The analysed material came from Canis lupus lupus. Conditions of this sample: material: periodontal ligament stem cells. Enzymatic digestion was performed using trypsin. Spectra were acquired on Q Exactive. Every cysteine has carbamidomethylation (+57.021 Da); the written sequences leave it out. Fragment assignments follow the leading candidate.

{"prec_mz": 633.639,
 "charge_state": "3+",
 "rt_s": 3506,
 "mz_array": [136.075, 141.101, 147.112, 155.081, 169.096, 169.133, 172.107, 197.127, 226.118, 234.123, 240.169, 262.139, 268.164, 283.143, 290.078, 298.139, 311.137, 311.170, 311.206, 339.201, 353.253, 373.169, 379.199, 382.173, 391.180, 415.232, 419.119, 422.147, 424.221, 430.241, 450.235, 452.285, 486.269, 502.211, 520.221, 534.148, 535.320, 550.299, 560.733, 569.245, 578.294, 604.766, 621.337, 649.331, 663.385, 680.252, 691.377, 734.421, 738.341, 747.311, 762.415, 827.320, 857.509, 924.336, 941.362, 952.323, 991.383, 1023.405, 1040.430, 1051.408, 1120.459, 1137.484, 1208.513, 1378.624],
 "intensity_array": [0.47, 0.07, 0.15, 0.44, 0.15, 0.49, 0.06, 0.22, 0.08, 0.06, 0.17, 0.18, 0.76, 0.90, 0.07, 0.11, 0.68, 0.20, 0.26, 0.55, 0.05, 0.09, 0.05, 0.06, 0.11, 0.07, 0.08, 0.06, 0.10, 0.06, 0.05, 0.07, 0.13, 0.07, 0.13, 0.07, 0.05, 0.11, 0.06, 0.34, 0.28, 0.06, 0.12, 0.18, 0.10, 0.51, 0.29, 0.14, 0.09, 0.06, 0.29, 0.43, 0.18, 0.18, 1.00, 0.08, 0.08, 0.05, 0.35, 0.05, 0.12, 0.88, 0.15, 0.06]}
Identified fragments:
136.08: imm. Y
141.10: int(AP-CO)
147.11: y1
155.08: int(PG)
169.10: int(AP)
169.13: int(PV-CO)
197.13: int(PV)
262.14: y2
268.16: int(LPG)
283.14: a2
290.08: int(CE)
311.14: b2
311.17: int(PVN)
339.20: int(PGLA)
373.17: y3-H2O
391.18: y3
419.12: int(CEE)
422.15: int(NFC)
424.22: b3
502.21: y4-H2O
520.22: y4
534.15: int(CEED)
535.32: int(PGLAPV)
550.30: a5
560.73: y9-NH3(2+)
569.25: y9(2+)
578.29: b5
604.77: y10(2+)
663.39: a6
680.25: y5
691.38: b6
734.42: a7
738.34: y13(2+)
747.31: int(PVNFCE)
762.42: b7
827.32: y6
924.34: y7-NH3
941.36: y7
1023.41: y8-NH3
1040.43: y8
1120.46: y9-NH3
1137.48: y9
1208.51: y10
1378.62: y12
Proposed peptide: FYLPGLAPVNFCEEDK 99%
Mods: only the fixed ones
Formula: C88H127N19O26S
Intensity explained: 86%
Bonds covered: 14 of 15
From protein: Transmembrane 9 superfamily member (TM9SF2, A0A8C0MI90)
Residues: 35-50
Measured neutral mass: 1897.895 Da
Termini: one end was not made by the enzyme
Order not shown by the fragments: F1-Y2